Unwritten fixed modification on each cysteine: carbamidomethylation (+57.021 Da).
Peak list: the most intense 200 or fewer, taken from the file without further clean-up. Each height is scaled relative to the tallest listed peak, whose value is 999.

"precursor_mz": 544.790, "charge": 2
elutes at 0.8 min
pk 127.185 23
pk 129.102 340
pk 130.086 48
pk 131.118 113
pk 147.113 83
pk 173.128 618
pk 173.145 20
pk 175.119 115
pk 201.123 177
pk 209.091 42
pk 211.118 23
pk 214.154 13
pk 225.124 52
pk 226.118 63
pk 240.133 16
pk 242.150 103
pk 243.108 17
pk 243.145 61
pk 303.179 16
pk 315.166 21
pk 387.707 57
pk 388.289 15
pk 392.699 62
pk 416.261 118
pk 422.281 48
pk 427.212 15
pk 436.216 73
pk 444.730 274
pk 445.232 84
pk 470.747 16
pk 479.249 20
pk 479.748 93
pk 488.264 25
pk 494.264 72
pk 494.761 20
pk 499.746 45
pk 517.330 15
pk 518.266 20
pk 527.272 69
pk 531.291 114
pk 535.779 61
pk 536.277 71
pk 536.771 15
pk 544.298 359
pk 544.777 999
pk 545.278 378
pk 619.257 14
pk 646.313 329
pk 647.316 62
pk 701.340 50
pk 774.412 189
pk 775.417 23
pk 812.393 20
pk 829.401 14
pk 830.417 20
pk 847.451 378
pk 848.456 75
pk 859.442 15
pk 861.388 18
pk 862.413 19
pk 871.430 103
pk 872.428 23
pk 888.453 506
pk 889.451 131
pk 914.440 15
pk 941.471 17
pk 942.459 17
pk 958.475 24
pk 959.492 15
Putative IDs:
  TVNKDDIQR (high, 99%)
Modifications: none
Elemental formula: C44H77N15O17
Explained intensity: 48%
Cleavages seen: 8 of 8
Observed mass: 1087.565 Da
Order not fixed by the main ion series: none
Explained peaks:
a2: 173.13
y1: 175.12
b2: 201.12
internal-IQ-CO: 214.15
internal-IQ: 242.15
internal-NK: 243.15
y2: 303.18
b3: 315.17
y6++: 387.71
y3: 416.26
y7-NH3++: 436.22
y7++: 444.73
y7++ iso1: 445.23
y8++: 494.26
y8++ iso1: 494.76
y4: 531.29
p-H2O++: 535.78
p-NH3++: 536.28
y5: 646.31
y5 iso1: 647.32
y6: 774.41
y6 iso1: 775.42
y7-NH3: 871.43
y7-NH3 iso1: 872.43
y7: 888.45
y7 iso1: 889.45

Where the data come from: The proteins underwent trypsin digestion. The experiment used HCD for fragmentation.